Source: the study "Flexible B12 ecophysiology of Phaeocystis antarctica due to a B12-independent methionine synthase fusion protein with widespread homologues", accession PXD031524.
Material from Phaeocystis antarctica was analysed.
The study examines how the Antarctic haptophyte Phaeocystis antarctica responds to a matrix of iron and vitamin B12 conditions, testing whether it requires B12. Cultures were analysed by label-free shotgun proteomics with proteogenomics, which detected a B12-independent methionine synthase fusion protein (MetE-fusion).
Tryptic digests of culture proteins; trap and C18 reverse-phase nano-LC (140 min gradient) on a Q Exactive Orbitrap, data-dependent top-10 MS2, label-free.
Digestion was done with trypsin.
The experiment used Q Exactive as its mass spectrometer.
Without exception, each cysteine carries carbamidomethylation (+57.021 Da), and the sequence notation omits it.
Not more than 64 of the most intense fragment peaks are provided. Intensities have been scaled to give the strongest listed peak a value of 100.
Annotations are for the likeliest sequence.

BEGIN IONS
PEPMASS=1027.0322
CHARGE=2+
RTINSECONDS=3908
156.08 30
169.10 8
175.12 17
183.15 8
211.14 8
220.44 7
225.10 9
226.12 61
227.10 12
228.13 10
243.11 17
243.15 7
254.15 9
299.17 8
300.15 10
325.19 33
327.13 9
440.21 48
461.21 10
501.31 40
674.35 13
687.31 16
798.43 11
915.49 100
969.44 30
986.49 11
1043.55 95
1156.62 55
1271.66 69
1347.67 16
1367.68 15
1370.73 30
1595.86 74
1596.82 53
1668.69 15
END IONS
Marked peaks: 175.12 is y1 +R, 501.31 is y4 +VQV, 915.49 is y8, 1043.55 is y10 +GA, 1156.62 is y11 +L, 1271.66 is y12 +D, 1370.73 is y13 +V, 798.43 is y15^2 +PQ, 254.15 is b3-H2O, 440.21 is b5-H2O, 169.10 is AP internal, 226.12 is PQ internal, 228.13 is QV internal, 325.19 is PQV internal
Proposed sequence: ASLDAPQVDLGAPTTDVQVR [strong, 90%]
Formula: C87H145N25O32; Precursor mass error: +0.5 ppm; Share of listed intensity explained: 61%; Bonds covered: 8 of 19; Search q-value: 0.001; Source protein: UBX domain-containing protein (PANT1444_LOCUS12636, A0A7S0ESP5); Residues: 16-35; Observed mass: 2052.050 Da; Order taken from the database: A1-A5, P6-Q7, G11-A12, P13-D16, V17-V19